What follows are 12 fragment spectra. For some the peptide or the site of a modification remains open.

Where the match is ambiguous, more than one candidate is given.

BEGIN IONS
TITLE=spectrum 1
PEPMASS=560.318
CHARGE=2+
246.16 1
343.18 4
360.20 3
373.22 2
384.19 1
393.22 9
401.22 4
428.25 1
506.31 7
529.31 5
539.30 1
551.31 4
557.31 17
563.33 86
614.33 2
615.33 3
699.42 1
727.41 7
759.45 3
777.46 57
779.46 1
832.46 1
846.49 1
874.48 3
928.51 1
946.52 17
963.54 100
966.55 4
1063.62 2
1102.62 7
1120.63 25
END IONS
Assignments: 963.54 y7 | 563.33 y5 | 777.46 y6 | 557.31 b4 | 946.52 y7-NH3 | 393.22 y3 | 506.31 y4 | 727.41 b6 | 529.31 a4 | 551.31 precursor-H2O^2 | 401.22 WK(hib) internal | 343.18 b3 | 874.48 b7 | 373.22 WK(hib)-CO internal | 614.33 b5 | 539.30 b4-H2O | 699.42 a6 | 246.16 y2 | 846.49 a7
Candidates, best first:
#1 GVWK(hib)GLFAR: probable
Modified residues: hydroxyisobutyrylation on K4 | Taxon: Mus musculus

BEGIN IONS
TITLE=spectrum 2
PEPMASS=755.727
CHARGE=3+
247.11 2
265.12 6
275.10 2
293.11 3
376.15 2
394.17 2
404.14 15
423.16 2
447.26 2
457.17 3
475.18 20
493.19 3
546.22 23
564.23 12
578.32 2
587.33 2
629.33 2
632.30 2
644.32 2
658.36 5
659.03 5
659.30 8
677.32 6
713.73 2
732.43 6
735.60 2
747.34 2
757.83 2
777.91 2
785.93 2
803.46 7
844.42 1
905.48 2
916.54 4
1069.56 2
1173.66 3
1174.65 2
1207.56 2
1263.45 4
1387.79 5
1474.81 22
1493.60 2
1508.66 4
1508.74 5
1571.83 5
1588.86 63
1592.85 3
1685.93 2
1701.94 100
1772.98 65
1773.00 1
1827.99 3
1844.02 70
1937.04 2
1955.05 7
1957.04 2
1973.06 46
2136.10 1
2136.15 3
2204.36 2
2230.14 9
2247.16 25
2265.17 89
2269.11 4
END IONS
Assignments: 1701.94 y16 | 2265.17 precursor | 1844.02 y18 | 1772.98 y17 | 1588.86 y15 | 1973.06 y19 | 546.22 b5-H2O | 1474.81 y14 | 475.18 b4-H2O | 404.14 b3-H2O | 564.23 b5 | 659.30 b6-H2O | 1955.05 y19-H2O | 803.46 y8 | 265.12 a2 | 677.32 b6 | 732.43 y7 | 658.36 y19^3 | 1387.79 y13 | 1571.83 y15-NH3 | 916.54 y9 | 1173.66 y12 | 493.19 b4 | 293.11 b2 | 785.93 y15-H2O^2 | 447.26 y4 | 1207.56 b10 | 587.33 y12^2 | 578.32 y12-H2O^2 | 275.10 b2-H2O | 394.17 a3 | 844.42 b16-H2O^2 | 2136.10 y20
Candidates, best first:
#1 EYEAALNSK(hib)DAALATALGDKK: probable
Modified residues: hydroxyisobutyrylation on K9 | Taxon: Mus musculus

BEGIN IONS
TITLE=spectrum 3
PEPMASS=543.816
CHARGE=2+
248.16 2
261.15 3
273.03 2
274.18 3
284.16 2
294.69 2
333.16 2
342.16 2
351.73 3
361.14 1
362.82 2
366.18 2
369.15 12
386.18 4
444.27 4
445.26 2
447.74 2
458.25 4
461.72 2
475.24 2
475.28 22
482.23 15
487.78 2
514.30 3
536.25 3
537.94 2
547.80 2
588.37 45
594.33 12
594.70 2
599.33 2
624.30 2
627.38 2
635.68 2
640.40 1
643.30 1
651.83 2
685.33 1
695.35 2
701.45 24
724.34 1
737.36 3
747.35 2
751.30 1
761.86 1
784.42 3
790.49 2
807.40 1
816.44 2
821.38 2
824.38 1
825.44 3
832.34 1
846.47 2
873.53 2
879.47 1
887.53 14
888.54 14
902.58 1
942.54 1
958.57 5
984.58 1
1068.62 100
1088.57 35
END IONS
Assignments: 588.37 y4 | 701.45 y5 | 475.28 y3 | 482.23 b4-NH3 | 888.54 y6 iso1 | 887.53 y6 | 369.15 b3-NH3 | 594.33 b5-H2O | 958.57 y7 | 458.25 y3-NH3 | 444.27 y6^2 | 386.18 b3 | 261.15 y2 | 294.69 y4^2 | 627.38 WLIK(hib) internal
Candidates, best first:
#1 QAWLIK(hib)NK: probable
#2 QAWLIKNK(hib): unlikely
The fragments leave the site open.
Modified residues: hydroxyisobutyrylation on K6 | Taxon: Mus musculus

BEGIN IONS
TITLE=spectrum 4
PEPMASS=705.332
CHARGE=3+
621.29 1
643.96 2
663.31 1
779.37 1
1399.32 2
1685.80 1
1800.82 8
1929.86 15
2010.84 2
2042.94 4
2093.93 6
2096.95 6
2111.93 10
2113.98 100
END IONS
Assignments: 2113.98 precursor | 1929.86 y15 | 1800.82 y14 | 2042.94 y16 | 1685.80 y13 | 621.29 y10^2
Candidates, best first:
#1 ALEDETK(hib)NHEAQIQDMR: possible

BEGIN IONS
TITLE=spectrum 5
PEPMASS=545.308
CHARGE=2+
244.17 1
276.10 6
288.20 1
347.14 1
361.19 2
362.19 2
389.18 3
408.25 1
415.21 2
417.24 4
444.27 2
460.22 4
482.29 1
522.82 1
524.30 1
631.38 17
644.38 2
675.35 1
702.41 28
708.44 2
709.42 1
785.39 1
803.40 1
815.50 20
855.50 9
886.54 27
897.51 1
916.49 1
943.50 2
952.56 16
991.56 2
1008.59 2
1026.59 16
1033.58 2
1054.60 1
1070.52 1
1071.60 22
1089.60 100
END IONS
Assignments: 1089.60 precursor | 952.56 y7 | 855.50 y6 | 943.50 b7 | 708.44 y5 | 524.30 y3
Candidates, best first:
#1 HPFLAK(hib)YK: unlikely

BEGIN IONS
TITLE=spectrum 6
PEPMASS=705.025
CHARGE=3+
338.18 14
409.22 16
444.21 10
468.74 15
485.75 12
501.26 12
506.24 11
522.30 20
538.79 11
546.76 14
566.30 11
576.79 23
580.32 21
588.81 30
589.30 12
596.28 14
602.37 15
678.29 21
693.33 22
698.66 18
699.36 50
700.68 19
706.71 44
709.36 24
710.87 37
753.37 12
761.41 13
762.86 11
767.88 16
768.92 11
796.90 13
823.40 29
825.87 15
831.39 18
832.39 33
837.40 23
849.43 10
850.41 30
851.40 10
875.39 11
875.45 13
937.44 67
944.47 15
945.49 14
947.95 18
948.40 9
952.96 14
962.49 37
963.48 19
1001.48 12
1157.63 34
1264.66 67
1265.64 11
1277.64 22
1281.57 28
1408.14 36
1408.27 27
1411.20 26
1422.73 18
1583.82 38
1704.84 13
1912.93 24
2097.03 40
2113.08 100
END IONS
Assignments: 937.44 y8 | 1264.66 y10 | 699.36 precursor-NH3^3 | 1583.82 y13 | 962.49 b9 | 710.87 y12^2 | 832.39 b8-NH3 | 588.81 b10^2 | 823.40 y7 | 1912.93 y16 | 693.33 b6 | 522.30 y4 | 831.39 b8-H2O | 947.95 y16-H2O^2 | 767.88 b13^2 | 409.22 y3 | 944.47 b9-H2O | 338.18 y2 | 1704.84 b15 | 444.21 K(hib)ND internal | 849.43 b8
Candidates, best first:
#1 SLSQNYGVLK(hib)NDEGIAYR: probable
Modified residues: hydroxyisobutyrylation on K10 | Taxon: Mus musculus

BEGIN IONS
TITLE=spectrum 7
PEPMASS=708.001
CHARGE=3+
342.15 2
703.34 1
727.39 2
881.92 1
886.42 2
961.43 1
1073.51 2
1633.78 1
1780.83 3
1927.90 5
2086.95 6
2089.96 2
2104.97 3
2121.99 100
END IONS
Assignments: 2121.99 precursor | 1927.90 y14 | 1780.83 y13 | 886.42 y6 | 1073.51 b9 | 342.15 b3 | 1633.78 y12 | 703.34 y10^2 | 881.92 y13-H2O^2
Candidates, best first:
#1 GHFFVEDQIYC(cam)EK(hib)HAR: unlikely

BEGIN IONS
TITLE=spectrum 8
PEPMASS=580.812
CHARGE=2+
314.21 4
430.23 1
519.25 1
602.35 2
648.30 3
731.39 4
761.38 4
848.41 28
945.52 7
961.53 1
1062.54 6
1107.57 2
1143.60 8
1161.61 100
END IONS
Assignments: 945.52 y7 | 731.39 y6 | 602.35 y5 | 430.23 b3
Candidates, best first:
#1 SQK(hib)EINEVK: possible

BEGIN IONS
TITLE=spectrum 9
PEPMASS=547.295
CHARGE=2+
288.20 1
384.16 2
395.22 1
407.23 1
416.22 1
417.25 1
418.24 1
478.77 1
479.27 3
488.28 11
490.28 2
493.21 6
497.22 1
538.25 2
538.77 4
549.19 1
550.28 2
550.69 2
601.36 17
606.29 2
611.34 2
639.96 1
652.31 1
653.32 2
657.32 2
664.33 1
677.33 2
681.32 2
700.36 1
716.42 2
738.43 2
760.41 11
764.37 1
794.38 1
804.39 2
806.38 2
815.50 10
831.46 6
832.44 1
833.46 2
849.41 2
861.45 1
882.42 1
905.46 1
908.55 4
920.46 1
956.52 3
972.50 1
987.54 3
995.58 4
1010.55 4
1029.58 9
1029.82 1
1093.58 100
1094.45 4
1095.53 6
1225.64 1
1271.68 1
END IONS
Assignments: 1093.58 precursor | 601.36 y5 | 488.28 y4 | 815.50 y6 | 493.21 b3 | 538.77 precursor-NH3^2 | 806.38 b6 | 677.33 b5 | 606.29 b4 | 288.20 y2 | 417.25 y3
Candidates, best first:
#1 M(ox)MK(hib)IAEIR: likely
#2 MM(ox)K(hib)IAEIR: unlikely
The fragments leave the site open.
Taxon: Mus musculus

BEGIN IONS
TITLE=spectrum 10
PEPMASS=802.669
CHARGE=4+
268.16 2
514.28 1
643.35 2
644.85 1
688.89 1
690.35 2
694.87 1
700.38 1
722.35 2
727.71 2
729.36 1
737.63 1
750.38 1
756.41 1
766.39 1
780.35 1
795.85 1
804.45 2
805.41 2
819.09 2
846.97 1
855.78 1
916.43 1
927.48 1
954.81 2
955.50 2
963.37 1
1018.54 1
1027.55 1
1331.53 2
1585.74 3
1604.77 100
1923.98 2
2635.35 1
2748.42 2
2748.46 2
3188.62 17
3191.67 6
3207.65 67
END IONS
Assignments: none
Candidates, best first: unidentified

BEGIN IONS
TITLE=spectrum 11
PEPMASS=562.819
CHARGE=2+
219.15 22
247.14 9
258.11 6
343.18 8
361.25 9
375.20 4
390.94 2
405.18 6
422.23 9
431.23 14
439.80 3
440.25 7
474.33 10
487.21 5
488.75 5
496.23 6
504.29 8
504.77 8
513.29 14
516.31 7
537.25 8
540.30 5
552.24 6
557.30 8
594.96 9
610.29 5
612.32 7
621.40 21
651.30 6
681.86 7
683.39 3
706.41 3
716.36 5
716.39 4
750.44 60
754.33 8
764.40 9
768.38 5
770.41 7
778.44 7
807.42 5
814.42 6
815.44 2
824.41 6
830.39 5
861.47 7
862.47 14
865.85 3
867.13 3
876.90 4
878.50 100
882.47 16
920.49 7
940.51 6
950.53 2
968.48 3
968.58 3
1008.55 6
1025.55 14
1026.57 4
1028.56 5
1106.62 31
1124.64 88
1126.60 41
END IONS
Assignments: 878.50 y6 | 1124.64 precursor | 750.44 y5 | 219.15 a2 | 621.40 y4 | 1025.55 y7 | 431.23 y6-NH3^2 | 513.29 y7^2 | 474.33 y3 | 764.40 b6 | 361.25 y2 | 247.14 b2 | 504.77 y7-NH3^2 | 504.29 y7-H2O^2 | 861.47 y6-NH3 | 258.11 QE internal | 405.18 FQE internal | 552.24 FQEF internal | 651.30 b5 | 1008.55 y7-NH3 | 487.21 b4-NH3 | 375.20 b3
Candidates, best first:
#1 VFQEFIK(hib)K: likely
#2 VFQEFIKK(hib): unlikely
The fragments leave the site open.
Taxon: Mus musculus

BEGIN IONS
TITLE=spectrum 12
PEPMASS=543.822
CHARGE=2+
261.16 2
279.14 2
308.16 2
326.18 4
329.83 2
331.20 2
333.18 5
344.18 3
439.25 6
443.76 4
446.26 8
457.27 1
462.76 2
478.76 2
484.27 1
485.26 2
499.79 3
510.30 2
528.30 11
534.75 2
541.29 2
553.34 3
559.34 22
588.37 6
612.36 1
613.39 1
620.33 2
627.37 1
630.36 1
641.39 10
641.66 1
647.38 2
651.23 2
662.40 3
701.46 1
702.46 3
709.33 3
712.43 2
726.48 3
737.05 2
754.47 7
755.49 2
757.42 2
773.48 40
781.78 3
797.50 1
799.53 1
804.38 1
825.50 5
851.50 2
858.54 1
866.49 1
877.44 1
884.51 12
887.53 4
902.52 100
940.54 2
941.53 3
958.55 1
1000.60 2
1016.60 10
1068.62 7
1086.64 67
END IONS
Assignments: 902.52 y7 | 1086.64 precursor | 773.48 y6 | 559.34 y5 | 884.51 y7-H2O | 528.30 b4 | 641.39 b5 | 446.26 y4 | 754.47 b6 | 439.25 LEK(hib)-H2O internal | 825.50 b7 | 333.18 y3 | 344.18 EK(hib) internal | 499.79 y8-NH3^2 | 510.30 b4-H2O | 940.54 b8 | 613.39 a5 | 457.27 LEK(hib) internal
Candidates, best first:
#1 ALEK(hib)ILADK: probable
Modified residues: hydroxyisobutyrylation on K4

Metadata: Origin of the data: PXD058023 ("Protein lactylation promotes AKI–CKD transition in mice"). Taxon: Mus musculus. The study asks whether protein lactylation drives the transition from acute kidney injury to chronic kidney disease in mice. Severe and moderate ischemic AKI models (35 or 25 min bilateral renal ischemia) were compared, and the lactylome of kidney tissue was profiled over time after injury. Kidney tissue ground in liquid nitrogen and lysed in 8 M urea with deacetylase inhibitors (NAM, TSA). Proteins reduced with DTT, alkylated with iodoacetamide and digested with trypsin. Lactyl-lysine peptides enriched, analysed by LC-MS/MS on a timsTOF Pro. The proteins had been digested by trypsin. The mass spectrometer was timsTOF Pro. Fragments with a clear isotope pattern were recalculated as singly charged ions.